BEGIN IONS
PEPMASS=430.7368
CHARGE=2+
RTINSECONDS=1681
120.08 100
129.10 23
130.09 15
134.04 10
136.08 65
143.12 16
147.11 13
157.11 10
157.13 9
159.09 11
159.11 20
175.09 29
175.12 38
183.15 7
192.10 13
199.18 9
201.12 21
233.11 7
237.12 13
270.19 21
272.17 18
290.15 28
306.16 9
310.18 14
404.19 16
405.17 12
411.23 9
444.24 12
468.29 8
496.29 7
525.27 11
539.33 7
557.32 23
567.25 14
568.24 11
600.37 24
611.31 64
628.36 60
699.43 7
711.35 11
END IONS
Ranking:
#1 RGVMLAVD [0.75]
Observed mass: 859.459 Da
What each peak is: 134.04 = y1, 233.11 = y2, 444.24 = b4, 557.32 = b5, 628.36 = b6, 600.37 = a6

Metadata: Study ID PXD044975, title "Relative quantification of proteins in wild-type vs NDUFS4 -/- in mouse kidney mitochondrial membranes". The sample was obtained from Mus musculus. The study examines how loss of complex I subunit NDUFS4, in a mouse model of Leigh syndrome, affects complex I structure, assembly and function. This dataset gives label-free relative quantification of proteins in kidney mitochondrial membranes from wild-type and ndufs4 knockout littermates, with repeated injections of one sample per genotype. Experimental condition: material: kidney mitochondrial membranes; genotype: Ndufs4 knockout (-/-); health: Leigh syndrome model; time: age 4-5 weeks. The digesting enzyme was trypsin. The spectra come from Q Exactive HF, and fragmentation was by HCD.